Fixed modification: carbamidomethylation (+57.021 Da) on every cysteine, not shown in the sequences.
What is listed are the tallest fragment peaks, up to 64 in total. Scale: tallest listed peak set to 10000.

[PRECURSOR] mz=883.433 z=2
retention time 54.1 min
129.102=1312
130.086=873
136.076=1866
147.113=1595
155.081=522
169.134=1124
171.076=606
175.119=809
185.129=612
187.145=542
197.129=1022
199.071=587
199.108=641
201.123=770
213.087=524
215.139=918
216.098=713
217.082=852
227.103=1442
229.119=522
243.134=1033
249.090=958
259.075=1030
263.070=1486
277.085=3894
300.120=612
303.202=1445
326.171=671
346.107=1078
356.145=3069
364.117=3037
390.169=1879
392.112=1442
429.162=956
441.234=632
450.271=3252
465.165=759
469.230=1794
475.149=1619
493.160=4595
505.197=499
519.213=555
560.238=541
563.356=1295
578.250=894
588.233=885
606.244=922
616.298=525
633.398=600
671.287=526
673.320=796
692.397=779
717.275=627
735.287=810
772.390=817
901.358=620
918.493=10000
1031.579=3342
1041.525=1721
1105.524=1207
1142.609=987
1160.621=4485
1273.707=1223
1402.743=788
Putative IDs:
  TDM[+15.9949]EIELPEEIFGVK	99%
Mods: oxidation on M3; Theoretical neutral mass: 1764.8492 Da; Share of listed intensity explained: 81%; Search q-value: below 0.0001; Protein: Na(+)-translocating NADH-quinone reductase subunit F (nqrF, B6EIC8); Position in protein: 117-131; Protein's organism: Aliivibrio salmonicida
Annotated peaks:
| m/z | ion |
|---|---|
| 147.113 | y1 +K |
| 303.202 | y3 +GV |
| 450.271 | y4 +F |
| 563.356 | y5 +I |
| 692.397 | y6 +E |
| 918.493 | y8 +PE |
| 1031.579 | y9 +L |
| 1160.621 | y10 +E |
| 1273.707 | y11 +I |
| 1402.743 | y12 +E |
| 217.082 | b2 +TD |
| 364.117 | b3 +M[+15.9949] |
| 493.160 | b4 +E |
| 606.244 | b5 +I |
| 735.287 | b6 +E |
| 129.102 | y1-H2O |
| 130.086 | y1-NH3 |
| 1142.609 | y10-H2O |
| 199.071 | b2-H2O |
| 300.120 | b3-CH4SO |
| 346.107 | b3-H2O |
| 429.162 | b4-CH4SO |
| 475.149 | b4-H2O |
| 588.233 | b5-H2O |
| 671.287 | b6-CH4SO |
| 717.275 | b6-H2O |
| 465.165 | a4 |
| 578.250 | a5 |
| 199.108 | int. PE-CO |
| 215.139 | int. EI-CO |
| 227.103 | int. PE |
| 243.134 | int. EI |
| 249.090 | int. M[+15.9949]E-CO |
| 259.075 | int. M[+15.9949]E-H2O |
| 263.070 | int. DM[+15.9949] |
| 277.085 | int. M[+15.9949]E |
| 356.145 | int. PEE |
| 390.169 | int. M[+15.9949]EI |
| 392.112 | int. DM[+15.9949]E |
| 469.230 | int. ELPE |
| 505.197 | int. DM[+15.9949]EI |
| 519.213 | int. M[+15.9949]EIE |
| 616.298 | int. PEEIF |
| 673.320 | int. PEEIFG |

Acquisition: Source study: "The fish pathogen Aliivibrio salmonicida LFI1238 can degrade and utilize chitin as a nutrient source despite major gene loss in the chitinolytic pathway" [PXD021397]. Taxonomy: Aliivibrio salmonicida LFI1238. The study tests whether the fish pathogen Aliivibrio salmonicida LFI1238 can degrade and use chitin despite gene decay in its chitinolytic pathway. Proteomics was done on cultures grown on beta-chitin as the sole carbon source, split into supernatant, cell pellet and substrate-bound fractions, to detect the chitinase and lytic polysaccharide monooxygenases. Sample details: strain: LFI1238; medium: minimal medium with 1% beta-chitin as sole carbon source; time: mid-exponential phase. Digestion protease: trypsin. The spectra come from Q Exactive, and fragmentation was by HCD.